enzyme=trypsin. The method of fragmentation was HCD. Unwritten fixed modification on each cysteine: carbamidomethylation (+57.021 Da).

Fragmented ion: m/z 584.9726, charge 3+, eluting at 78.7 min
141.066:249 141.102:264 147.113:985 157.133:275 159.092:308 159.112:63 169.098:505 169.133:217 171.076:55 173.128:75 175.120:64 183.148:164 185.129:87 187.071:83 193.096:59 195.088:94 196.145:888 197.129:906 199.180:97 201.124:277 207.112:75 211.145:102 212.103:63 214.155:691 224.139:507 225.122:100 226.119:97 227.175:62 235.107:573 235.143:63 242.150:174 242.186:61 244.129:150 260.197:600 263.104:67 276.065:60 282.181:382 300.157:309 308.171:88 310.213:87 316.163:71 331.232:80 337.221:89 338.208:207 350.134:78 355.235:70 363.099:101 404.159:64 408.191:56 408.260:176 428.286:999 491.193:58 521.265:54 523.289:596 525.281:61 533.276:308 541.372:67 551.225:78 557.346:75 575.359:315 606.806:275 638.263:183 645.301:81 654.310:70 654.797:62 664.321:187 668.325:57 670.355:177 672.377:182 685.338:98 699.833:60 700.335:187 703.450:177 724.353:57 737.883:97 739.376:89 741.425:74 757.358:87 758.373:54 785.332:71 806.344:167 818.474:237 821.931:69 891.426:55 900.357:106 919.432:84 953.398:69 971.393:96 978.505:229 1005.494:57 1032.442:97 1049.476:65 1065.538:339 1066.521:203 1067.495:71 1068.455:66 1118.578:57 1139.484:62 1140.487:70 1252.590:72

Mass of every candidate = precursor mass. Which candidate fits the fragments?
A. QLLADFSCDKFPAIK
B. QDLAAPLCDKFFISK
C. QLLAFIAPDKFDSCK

It's A: QLLADFSCDKFPAIK. Matched b and y ions per candidate: 15 for A, 1 for B and 6 for C.

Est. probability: 99%
Peak assignments:
147.113,y1
260.197,y2
331.232,y3
428.286,y4
575.359,y5
703.450,y6
818.474,y7
978.505,y8
1065.538,y9
533.276,y9^2+
606.806,y10^2+
664.321,y11^2+
699.833,y12^2+
242.150,b2
355.235,b3
242.186,y2-18
224.139,b2-18
225.122,b2-17
337.221,b3-18
338.208,b3-17
408.260,b4-18
523.289,b5-18
670.355,b6-18
758.373,b7-17
1032.442,b9-18
654.310,b11-18^2+
654.797,b11-17^2+
214.155,a2
141.102,int PA-28
157.133,int LA-28
169.098,int PA
185.129,int LA
187.071,int AD
199.180,int LL-28
207.112,int FS-28
227.175,int LL
235.107,int FS
244.129,int DK
263.104,int DF
276.065,int CD
282.181,int PAI
300.157,int LAD
316.163,int FPA
350.134,int DFS
363.099,int SCD
404.159,int CDK
491.193,int SCDK
551.225,int CDKF